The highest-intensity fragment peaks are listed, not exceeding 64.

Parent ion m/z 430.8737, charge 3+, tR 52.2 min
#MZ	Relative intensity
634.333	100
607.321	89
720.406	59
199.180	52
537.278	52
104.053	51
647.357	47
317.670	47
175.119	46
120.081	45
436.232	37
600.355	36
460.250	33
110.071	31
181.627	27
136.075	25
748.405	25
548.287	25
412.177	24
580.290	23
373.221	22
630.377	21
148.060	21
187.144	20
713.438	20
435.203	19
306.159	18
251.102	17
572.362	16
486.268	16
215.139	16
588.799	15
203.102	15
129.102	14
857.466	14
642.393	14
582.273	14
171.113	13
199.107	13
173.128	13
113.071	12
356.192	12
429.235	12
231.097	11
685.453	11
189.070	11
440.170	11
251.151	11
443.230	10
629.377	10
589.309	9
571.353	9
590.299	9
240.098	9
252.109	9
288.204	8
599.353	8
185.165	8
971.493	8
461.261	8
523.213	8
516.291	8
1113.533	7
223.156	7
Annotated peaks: y1 +R (175.119) | y3 +PT (373.221) | y4 +S (460.250) | y5 +F (607.321) | y6 +L (720.406) | y7 +H (857.466) | y7^2 (429.235) | y10^2 +GMN (580.290) | b2 +MG (189.070) | y3-17 (356.192) | y4-17 (443.230) | y5-18 (589.309) | y5-17 (590.299) | internal GMNH (440.170) | Imm-M (104.053) | Imm-H (110.071) | Imm-F (120.081)
Candidate peptides:
- MGMNHLFSPTR: very strong
Modified residues: none
Calculated mass: 1289.6009 Da
Error: -1.3 ppm
Explained intensity: 34%
Cleavages seen: 8 of 10
Measured neutral mass: 1289.599 Da

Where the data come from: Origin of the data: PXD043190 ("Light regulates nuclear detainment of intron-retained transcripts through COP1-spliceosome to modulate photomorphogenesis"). Organism(s): Arabidopsis thaliana. Digestion protease: trypsin. Spectra from Orbitrap Fusion, fragmentation method HCD.